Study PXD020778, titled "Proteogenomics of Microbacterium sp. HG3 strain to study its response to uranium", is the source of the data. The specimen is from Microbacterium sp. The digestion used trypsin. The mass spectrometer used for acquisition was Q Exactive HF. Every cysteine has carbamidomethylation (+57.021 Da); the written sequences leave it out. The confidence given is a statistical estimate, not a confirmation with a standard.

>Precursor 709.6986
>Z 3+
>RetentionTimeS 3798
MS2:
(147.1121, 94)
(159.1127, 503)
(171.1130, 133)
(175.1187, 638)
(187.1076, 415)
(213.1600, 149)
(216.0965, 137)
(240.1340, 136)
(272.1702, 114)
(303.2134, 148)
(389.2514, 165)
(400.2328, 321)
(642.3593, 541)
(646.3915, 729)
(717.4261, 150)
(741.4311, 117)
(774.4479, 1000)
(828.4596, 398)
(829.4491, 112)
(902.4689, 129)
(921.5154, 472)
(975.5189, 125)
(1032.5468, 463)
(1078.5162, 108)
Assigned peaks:
  175.1187 y1 +R
  389.2514 y3 +IT
  646.3915 y6 +GSL
  717.4261 y7 +A
  774.4479 y8 +G
  921.5154 y9 +F
  187.1076 b2 +VS
  1078.5162 b10
  1032.5468 y10-NH3
  159.1127 a2
  216.0965 internal SQ
Putative IDs:
  VSGFSEREVSQFGAGSLITR [probable]
PTMs: none
Formula: C92H147N27O31
Precursor error: -0.8 ppm
Matched intensity: 65%
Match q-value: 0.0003
Measured neutral mass: 2126.074 Da
Residues the ladder does not order: V1-S2, G3-S10, G15-L17, I18-T19
Looks chimeric with: LGSEGFSVLEGAPR [z=2] - b2 171.1130, y2 272.1702, y4 400.2328, y6 642.3593, y7 741.4311, y8 828.4596